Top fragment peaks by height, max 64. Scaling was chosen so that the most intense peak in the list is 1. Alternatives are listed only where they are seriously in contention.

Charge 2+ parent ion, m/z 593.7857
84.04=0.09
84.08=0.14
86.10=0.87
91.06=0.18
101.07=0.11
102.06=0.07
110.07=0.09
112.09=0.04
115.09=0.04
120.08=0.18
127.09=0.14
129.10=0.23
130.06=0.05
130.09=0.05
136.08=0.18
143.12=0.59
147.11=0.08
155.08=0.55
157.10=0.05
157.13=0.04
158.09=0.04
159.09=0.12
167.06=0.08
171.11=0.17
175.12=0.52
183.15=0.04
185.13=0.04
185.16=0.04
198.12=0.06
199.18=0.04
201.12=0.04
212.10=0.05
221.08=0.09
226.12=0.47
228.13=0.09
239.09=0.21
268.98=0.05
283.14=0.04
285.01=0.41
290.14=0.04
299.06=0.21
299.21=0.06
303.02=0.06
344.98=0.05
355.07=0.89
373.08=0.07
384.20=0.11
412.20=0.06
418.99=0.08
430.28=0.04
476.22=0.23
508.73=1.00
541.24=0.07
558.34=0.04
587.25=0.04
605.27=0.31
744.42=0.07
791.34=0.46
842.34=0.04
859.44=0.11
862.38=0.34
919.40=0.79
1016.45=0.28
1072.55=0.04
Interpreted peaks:
175.12 y1
290.14 y2
476.22 y3
605.27 y4
791.34 y5
862.38 y6
919.40 y7
1016.45 y8
508.73 y8++
171.11 b2
158.09 y1-NH3
587.25 y4-H2O
143.12 a2
127.09 internal PG-CO
155.08 internal PG
226.12 internal PGA
412.20 internal PGAW
541.24 internal PGAWE
84.04 imm. E-H2O
86.10 imm. L/I
102.06 imm. E
112.09 imm. R-NH3
159.09 imm. W
Call: GLPGAWEWDR
ID confidence: near certain
Other candidates: none
Molecular formula: C55H75N15O15
Error: +0.1 ppm
Bond coverage: 8 of 9
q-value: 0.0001
Observed mass: 1185.557 Da
Order not shown by the fragments: G1-L2

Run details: The specimen is from Moorella thermoacetica ATCC 39073. Conditions of this sample: strain: ATCC 39073; material: spores; treatment: sporulation at 55 °C; medium: meat liver agar; extract: total spore protein extract. Digest: trypsin. Peptides were fragmented with HCD and the spectra were recorded on Exactive Plus.